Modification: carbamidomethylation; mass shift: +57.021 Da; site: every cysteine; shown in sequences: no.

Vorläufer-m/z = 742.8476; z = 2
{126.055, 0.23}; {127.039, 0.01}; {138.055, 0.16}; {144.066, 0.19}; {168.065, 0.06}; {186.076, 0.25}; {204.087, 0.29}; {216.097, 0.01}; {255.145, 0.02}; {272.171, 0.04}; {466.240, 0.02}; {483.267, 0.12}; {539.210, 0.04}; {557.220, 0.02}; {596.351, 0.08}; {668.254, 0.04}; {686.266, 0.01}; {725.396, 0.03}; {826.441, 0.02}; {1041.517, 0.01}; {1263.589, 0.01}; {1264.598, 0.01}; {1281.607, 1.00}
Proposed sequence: QGQ[Deamidated]ESQTELPNPR - low; Q[Deamidated]GQESQTELPNPR - very low; QGQESQTELPNPR isolated at M+1 - very low
Protein match: Lithostathine-1-beta (REG1B, P48304)
Position in protein: 21-33
Species: Homo sapiens
Measured neutral mass: 1483.681 Da
Marked peaks for the leading candidate: 272.17 (y2 +PR), 483.27 (y4 +PN), 596.35 (y5 +L), 725.40 (y6 +E), 826.44 (y7 +T), 255.15 (y2-NH3), 466.24 (y4-NH3), 1281.61 (y11-H2O), 216.10 (int(SQ))

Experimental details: In terms of species, the sample is from Homo sapiens. Fragmentation: HCD.